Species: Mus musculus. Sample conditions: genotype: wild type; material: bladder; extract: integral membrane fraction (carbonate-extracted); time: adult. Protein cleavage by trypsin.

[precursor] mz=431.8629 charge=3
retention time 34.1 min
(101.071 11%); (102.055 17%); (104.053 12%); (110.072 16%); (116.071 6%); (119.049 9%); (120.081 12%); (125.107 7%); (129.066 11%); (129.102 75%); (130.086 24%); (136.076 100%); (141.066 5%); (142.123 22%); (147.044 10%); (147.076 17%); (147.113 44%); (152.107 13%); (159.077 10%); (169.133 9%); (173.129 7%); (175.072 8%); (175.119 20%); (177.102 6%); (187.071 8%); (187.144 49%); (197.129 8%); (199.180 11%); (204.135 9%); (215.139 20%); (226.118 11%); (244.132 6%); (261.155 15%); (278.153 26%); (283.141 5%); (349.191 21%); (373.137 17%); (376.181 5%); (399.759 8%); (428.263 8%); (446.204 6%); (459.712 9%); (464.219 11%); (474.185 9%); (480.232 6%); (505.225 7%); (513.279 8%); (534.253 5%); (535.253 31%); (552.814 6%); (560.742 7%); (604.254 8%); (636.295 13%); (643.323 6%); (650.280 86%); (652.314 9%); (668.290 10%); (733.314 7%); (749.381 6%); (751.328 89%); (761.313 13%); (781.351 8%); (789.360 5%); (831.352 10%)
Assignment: YGNKYYEDNK
Assignment confidence: confident
Calculated monoisotopic mass: 1292.5673 Da
Precursor error: -0.4 ppm
Share of listed intensity explained: 39%
Bonds covered: 7 of 9
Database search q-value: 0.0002
Species: Mus musculus
Measured neutral mass: 1292.567 Da
Order not shown by the fragments: Y1-N3
Labelled peaks:
(101.071 11%) = unknown; (102.055 17%) = immonium E; (104.053 12%) = unknown; (110.072 16%) = unknown; (116.071 6%) = unknown; (119.049 9%) = unknown; (120.081 12%) = unknown; (125.107 7%) = unknown; (129.066 11%) = unknown; (129.102 75%) = y1-H2O; (130.086 24%) = y1-NH3; (136.076 100%) = immonium Y; (141.066 5%) = unknown; (142.123 22%) = unknown; (147.044 10%) = unknown; (147.076 17%) = unknown; (147.113 44%) = y1; (152.107 13%) = unknown; (159.077 10%) = unknown; (169.133 9%) = unknown; (173.129 7%) = unknown; (175.072 8%) = unknown; (175.119 20%) = unknown; (177.102 6%) = unknown; (187.071 8%) = unknown; (187.144 49%) = unknown; (197.129 8%) = unknown; (199.180 11%) = unknown; (204.135 9%) = unknown; (215.139 20%) = unknown; (226.118 11%) = unknown; (244.132 6%) = y2-NH3; (261.155 15%) = y2; (278.153 26%) = unknown; (283.141 5%) = unknown; (349.191 21%) = unknown; (373.137 17%) = unknown; (376.181 5%) = y3; (399.759 8%) = unknown; (428.263 8%) = unknown; (446.204 6%) = b4-NH3; (459.712 9%) = unknown; (464.219 11%) = unknown; (474.185 9%) = unknown; (480.232 6%) = y7^2; (505.225 7%) = y4; (513.279 8%) = unknown; (534.253 5%) = unknown; (535.253 31%) = unknown; (552.814 6%) = unknown; (560.742 7%) = unknown; (604.254 8%) = unknown; (636.295 13%) = unknown; (643.323 6%) = unknown; (650.280 86%) = y5-H2O; (652.314 9%) = unknown; (668.290 10%) = y5; (733.314 7%) = unknown; (749.381 6%) = unknown; (751.328 89%) = unknown; (761.313 13%) = unknown; (781.351 8%) = unknown; (789.360 5%) = b6; (831.352 10%) = y6
Probably co-isolated: LTDADAMK (2+, m/z 432.71): b2 215.139, y2 278.153, y3 349.191, y4 464.219, y5 535.253, y7 751.328